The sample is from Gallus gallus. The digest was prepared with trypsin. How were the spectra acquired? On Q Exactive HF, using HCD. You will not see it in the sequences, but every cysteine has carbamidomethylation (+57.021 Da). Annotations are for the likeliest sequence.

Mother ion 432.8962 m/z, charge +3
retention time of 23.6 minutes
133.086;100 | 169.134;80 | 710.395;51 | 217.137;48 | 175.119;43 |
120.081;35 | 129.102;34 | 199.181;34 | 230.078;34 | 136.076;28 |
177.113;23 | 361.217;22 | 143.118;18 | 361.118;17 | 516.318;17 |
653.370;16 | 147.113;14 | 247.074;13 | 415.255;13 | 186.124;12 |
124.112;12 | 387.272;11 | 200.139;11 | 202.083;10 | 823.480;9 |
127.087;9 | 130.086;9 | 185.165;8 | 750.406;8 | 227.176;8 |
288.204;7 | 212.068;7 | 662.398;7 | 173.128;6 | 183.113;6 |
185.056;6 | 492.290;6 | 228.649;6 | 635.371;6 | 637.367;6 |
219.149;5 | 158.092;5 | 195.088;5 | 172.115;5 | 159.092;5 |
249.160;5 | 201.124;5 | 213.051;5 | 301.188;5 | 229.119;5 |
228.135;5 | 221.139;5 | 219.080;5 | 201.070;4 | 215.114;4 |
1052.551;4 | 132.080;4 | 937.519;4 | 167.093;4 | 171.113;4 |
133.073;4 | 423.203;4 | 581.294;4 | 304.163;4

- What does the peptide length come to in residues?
  11 residues long.

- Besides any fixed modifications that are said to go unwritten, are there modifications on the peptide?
  No, there is none to report.

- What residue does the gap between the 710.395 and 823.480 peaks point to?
  A gap of 113.085 fits leucine or isoleucine (L/I), residue mass 113.084.

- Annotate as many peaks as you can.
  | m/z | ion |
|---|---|
| 158.092 | y1-NH3 |
| 175.119 | y1 |
| 217.137 | a2 |
| 288.204 | y2 |
| 361.118 | int MDN |
| 387.272 | y3 |
| 516.318 | y4 |
| 653.370 | y5 |
| 710.395 | y6 |
| 823.480 | y7 |
| 937.519 | y8 |
| 1052.551 | y9 |

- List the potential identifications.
  IMDNLGHEVIR
Estimated confidence: 99%

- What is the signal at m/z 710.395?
  m/z 710.395 is labelled y6, which refers to the last 6 residues (GHEVIR), charge 1+.